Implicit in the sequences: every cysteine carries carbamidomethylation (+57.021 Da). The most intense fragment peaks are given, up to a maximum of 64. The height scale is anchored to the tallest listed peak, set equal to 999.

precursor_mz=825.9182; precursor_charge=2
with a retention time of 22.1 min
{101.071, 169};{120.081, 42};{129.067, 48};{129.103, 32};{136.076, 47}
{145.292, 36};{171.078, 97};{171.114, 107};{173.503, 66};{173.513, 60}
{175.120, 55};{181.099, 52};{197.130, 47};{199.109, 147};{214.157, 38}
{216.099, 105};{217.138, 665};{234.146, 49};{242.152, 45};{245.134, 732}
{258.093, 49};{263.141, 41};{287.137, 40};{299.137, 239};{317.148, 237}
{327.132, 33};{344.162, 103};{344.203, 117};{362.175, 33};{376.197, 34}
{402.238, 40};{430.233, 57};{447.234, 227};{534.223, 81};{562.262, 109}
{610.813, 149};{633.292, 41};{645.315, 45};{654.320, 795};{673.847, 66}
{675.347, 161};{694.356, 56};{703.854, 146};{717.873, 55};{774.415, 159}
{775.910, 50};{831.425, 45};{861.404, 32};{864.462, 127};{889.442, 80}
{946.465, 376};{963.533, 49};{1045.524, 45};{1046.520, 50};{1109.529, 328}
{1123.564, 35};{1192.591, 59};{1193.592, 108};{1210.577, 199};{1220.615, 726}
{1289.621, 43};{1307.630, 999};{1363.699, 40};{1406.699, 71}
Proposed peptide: MIVPTYGDVLDASNR (99%)
Monoisotopic mass: 1649.8083 Da | Mass error: +8.2 ppm | Intensity explained: 65% | Bond coverage: 12 of 14 | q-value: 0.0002 | Protein: L-threo-3-hydroxyaspartate ammonia-lyase (SRY1, P36007) | Organism: Saccharomyces cerevisiae | Neutral mass: 1649.822 Da
Peak assignments: 175.120 -> y1+ +R, 376.197 -> y3+ +SN, 447.234 -> y4+ +A, 562.262 -> y5+ +D, 675.347 -> y6+ +L, 774.415 -> y7+ +V, 889.442 -> y8+ +D, 946.465 -> y9+ +G, 1109.529 -> y10+ +Y, 1210.577 -> y11+ +T, 1307.630 -> y12+ +P, 654.320 -> y12++, 1406.699 -> y13+ +V, 703.854 -> y13++, 245.134 -> b2+ +MI, 344.203 -> b3+ +V, 1289.621 -> y12-H2O+, 645.315 -> y12-H2O++, 217.138 -> a2+, 171.114 -> PT-CO internal, 181.099 -> PT-H2O internal, 197.130 -> VP internal, 199.109 -> PT internal, 344.162 -> PTY-H2O internal, 362.175 -> PTY internal, 534.223 -> PTYGD internal, 633.292 -> PTYGDV internal, 136.076 -> imm(Y)

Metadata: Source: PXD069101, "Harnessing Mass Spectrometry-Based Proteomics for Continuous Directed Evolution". Taxonomy: Saccharomyces cerevisiae. The sample: method: nano C18 LC, Orbitrap Fusion DDA, label-free. Enzyme: trypsin. Fragmentation: HCD.